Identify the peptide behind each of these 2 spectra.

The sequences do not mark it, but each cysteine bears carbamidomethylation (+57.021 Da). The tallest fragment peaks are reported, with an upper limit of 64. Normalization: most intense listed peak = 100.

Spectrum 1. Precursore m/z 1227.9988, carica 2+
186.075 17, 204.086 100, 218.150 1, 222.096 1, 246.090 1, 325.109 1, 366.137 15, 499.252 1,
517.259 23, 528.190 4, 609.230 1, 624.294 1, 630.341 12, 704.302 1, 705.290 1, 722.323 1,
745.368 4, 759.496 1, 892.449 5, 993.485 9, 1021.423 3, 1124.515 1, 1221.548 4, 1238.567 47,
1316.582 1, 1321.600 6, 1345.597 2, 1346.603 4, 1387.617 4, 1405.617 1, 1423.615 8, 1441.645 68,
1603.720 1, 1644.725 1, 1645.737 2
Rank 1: N[Glycan:HexNAc2Hex5]MTFDLPSDAK
Assignment confidence: 0.90
Elemental formula: C99H159N15O54S | Matched intensity: 88% | Order not fixed by the main ion series: T3-F4, P7-D9, A10-K11
Annotation: 186.08 = oxonium HexNAc-H2O | 204.09 = oxonium HexNAc | 218.15 = y2 | 246.09 = b2 | 366.14 = oxonium HexHexNAc | 499.25 = y5-H2O | 517.26 = y5 | 528.19 = oxonium Hex2HexNAc | 609.23 = b5 | 630.34 = y6 | 704.30 = b6-H2O | 705.29 = b6-NH3 | 722.32 = b6 | 745.37 = y7 | 993.49 = y9 | 1021.42 = b9 | 1124.52 = y10 | 1238.57 = Y0 | 1441.65 = Y1 | 1644.73 = Y2 | 1645.74 = Y2 iso1

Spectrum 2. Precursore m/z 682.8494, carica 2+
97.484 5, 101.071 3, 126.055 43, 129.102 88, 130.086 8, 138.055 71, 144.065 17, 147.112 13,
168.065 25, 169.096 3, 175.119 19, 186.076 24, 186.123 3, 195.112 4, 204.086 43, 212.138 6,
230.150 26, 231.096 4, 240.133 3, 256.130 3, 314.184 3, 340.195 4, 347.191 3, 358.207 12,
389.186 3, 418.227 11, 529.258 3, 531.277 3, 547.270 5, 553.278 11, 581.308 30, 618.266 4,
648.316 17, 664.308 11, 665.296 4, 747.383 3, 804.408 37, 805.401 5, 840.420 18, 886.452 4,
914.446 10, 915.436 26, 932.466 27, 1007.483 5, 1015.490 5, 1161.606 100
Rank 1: TKQGVTEAAEK + O-linked sugar of composition HexNAc1 (+203.079 Da) (site open)
Assignment confidence: 0.90
Annotation: 101.07 = Imm-Q | 129.10 = y1-H2O | 130.09 = y1-NH3 | 138.06 = oxonium HexNAc fragment | 144.07 = oxonium HexNAc fragment | 147.11 = y1 | 168.07 = oxonium HexNAc-2H2O | 186.08 = oxonium HexNAc-H2O | 204.09 = oxonium HexNAc | 212.14 = b2-H2O | 230.15 = b2 | 231.10 = int. TE | 340.20 = b3-H2O | 347.19 = y3 | 358.21 = b3 | 418.23 = y4 | 529.26 = y5-H2O | 547.27 = y5 | 581.31 = Y0(2+) | 648.32 = y6 | 747.38 = y7 | 804.41 = y8 | 886.45 = b9 | 914.45 = y9-H2O | 915.44 = y9-NH3 | 932.47 = y9 | 1015.49 = b10 | 1161.61 = Y0

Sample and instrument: The study covers Macaca mulatta and Rattus norvegicus. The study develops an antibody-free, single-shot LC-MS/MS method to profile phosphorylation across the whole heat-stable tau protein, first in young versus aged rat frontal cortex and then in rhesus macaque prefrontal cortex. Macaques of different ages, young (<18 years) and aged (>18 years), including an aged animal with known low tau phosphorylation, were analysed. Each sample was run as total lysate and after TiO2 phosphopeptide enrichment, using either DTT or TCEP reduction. Heat-stable (boiled, high salt, beta-mercaptoethanol) brain lysate; DTT or TCEP reduction, iodoacetamide alkylation, trypsin digestion, C18 desalting; total or TiO2-enriched phosphopeptides; nanoAcquity C18 140 min gradient, Q Exactive Plus, top-20 DDA HCD. The sample: material: dorsolateral prefrontal cortex; time: 28.6 years of age; age group: aged; extract: heat-stable fraction, total lysate (unenriched). Protease used: trypsin.